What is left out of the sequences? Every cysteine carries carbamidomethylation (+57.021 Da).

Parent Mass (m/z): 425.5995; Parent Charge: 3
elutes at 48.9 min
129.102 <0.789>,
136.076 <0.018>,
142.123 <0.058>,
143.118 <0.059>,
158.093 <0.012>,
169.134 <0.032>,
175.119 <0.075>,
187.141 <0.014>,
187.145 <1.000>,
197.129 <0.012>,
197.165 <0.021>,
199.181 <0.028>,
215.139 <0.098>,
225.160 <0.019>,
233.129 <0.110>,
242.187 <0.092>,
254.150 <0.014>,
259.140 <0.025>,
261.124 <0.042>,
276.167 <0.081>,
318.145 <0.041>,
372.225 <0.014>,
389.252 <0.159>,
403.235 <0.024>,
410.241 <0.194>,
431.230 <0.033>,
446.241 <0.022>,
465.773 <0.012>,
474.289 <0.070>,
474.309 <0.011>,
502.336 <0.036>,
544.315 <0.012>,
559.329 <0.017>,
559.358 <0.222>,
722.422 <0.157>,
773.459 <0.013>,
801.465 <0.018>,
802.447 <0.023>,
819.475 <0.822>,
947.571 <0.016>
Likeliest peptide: TILKPYGLLTR 99%
Precursor mass error: +0.7 ppm
Intensity explained: 76%
Backbone bonds with an ion: 9 of 10
Neutral mass: 1273.777 Da
Identified fragments:
Imm-Y 136.076
y1-NH3+ 158.093
y1+ 175.119
a2+ 187.145
b2-H2O+ 197.129
b2+ 215.139
int(PY-CO) 233.129
int(LK) 242.187
y2-NH3+ 259.140
int(PY) 261.124
y2+ 276.167
int(PYG) 318.145
y3-NH3+ 372.225
y3+ 389.252
y7++ 410.241
int(PYGL) 431.230
int(KPYG) 446.241
y8-NH3++ 465.773
y8++ 474.289
y4+ 502.336
int(PYGLL) 544.315
y5+ 559.358
y6+ 722.422
b7+ 773.459
y7-H2O+ 801.465
y7-NH3+ 802.447
y7+ 819.475
y8+ 947.571

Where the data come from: The study covers Sulfurospirillum multivorans and Sulfurospirillum cavolei NBRC 109482. Conditions of this sample: material: cells; extract: crude extract, short SDS gel cleanup. Digestion of the proteins employed trypsin. Fragmentation: HCD; instrument: Orbitrap Fusion.